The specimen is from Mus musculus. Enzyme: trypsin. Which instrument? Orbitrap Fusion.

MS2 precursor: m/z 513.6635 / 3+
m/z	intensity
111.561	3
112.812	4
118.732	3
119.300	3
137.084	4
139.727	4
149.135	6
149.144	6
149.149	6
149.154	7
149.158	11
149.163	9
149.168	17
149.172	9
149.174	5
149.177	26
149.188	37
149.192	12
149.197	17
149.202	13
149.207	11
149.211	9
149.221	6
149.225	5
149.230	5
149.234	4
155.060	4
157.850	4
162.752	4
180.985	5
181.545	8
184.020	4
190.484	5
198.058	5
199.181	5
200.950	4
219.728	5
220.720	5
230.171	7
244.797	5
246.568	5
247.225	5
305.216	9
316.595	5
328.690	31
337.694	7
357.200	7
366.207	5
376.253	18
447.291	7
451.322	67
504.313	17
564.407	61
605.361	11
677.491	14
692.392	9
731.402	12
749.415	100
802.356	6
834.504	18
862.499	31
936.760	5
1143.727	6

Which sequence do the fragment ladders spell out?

Given a precursor m/z of 513.6635 and a charge of 3+, the neutral mass equals 1537.969 Da.

We read the y series from the C-terminus, starting from water plus a proton (19.018):
y1 451.322: +432.304 = K(+304.21)
y2 564.407: +113.085 = L/I
y3 677.491: +113.084 = L/I
Mass difference, last y ion to MH+: 861.48 = an unresolved gap

Here is the b series, read from the N-terminus and starting from a proton (1.007):
b1 376.253: +375.246 = A with the terminal +304.21
b2 447.291: +71.038 = A
b3 504.313: +57.022 = G
b4 605.361: +101.048 = T
b5 692.392: +87.031 = S
b6 749.415: +57.023 = G
b7 862.499: +113.084 = L/I
MH+ - H2O - last b ion: 658.47 = an unresolved gap

The peptide [+304.2071]-AAGTSGLILK[+304.2071] is the match, with a theoretical mass of 1537.969 Da. These steps cannot tell L from I.

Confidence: 0.99
Fragment matches: b6 749.415, y1 451.322, y2 564.407, b7 862.499, a7 834.504, b1 376.253, b3 504.313, y3 677.491, b6-H2O 731.402, b4 605.361, cleaved tag 305.216, b5 692.392, b2 447.291